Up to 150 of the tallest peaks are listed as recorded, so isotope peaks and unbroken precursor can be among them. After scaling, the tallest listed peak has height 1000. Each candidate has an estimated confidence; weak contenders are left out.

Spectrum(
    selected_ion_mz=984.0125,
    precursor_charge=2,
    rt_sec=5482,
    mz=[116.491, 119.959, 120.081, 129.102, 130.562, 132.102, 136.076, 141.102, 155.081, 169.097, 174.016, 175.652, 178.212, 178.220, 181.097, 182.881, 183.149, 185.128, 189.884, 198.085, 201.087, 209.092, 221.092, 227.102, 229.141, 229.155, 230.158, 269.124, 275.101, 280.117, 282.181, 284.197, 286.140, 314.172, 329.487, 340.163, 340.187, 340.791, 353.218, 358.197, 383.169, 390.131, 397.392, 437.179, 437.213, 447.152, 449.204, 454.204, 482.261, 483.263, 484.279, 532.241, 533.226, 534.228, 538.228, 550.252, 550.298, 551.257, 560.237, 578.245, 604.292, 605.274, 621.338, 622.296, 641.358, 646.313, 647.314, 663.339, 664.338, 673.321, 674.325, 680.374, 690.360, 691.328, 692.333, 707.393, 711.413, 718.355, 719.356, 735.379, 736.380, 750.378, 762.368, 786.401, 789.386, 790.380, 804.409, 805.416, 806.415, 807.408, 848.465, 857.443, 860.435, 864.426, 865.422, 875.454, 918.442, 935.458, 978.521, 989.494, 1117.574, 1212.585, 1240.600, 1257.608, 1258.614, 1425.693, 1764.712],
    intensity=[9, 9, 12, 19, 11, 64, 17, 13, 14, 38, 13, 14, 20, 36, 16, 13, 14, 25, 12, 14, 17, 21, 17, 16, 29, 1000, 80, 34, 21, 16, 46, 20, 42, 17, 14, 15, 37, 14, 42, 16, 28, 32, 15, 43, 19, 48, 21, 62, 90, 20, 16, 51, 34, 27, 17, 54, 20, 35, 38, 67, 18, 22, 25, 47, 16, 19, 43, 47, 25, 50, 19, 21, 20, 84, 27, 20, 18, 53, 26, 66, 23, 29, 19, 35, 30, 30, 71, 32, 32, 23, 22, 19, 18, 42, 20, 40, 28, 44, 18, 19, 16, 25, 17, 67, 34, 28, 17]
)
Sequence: EYDGILIAGGPGNPALAEPL, probability 99%
Calculated monoisotopic mass: 1966.0048 Da
Precursor error: +2.9 ppm
Protein: Carbamoyl-phosphate synthase [ammonia], mitochondrial (CPS1, P31327)
Residues: 255-274
Protein's organism: Homo sapiens
Neutral mass: 1966.010 Da
Peak identities: 229.155 -> y2 | 482.261 -> int PALAE | 691.328 -> b6 | 230.158 -> y2 isotope | 804.409 -> b7 | 578.245 -> b5 | 1257.608 -> b13 | 132.102 -> y1 | 550.252 -> a5 | 673.321 -> b6-H2O | 447.152 -> b4-H2O | 282.181 -> int PAL | 286.140 -> int DGI | 353.218 -> int PALA | 875.454 -> b8 | 169.097 -> int PA | 560.237 -> b5-H2O | 340.187 -> y3-H2O | 551.257 -> a5 isotope | 786.401 -> b7-H2O | 1258.614 -> b13 isotope | 269.124 -> int PGN | 390.131 -> b3-H2O | 806.415 -> b7 2nd isotope | 805.416 -> b7 isotope | 1425.693 -> b15 | 692.333 -> b6 isotope | 185.128 -> int IA | 449.204 -> int YDGI | 209.092 -> int EP-H2O | 275.101 -> b2-H2O | 483.263 -> int PALAE isotope | 284.197 -> int GIL | 550.298 -> int PGNPAL | 857.443 -> b8-H2O | 437.213 -> int PGNPA | 674.325 -> b6-H2O isotope | 989.494 -> b10 | 978.521 -> y10 | 136.076 -> imm. Y | 201.087 -> int AE | 314.172 -> int LAE | 358.197 -> y3 | 227.102 -> int EP | 340.163 -> int GNPA | 155.081 -> int GP | 141.102 -> int PA-CO

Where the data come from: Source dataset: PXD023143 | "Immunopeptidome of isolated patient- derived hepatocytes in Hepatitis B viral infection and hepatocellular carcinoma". Taxon: Homo sapiens. Enzyme field: none; sample not digested. MS2 spectra: HCD, acquired on Orbitrap Fusion Lumos.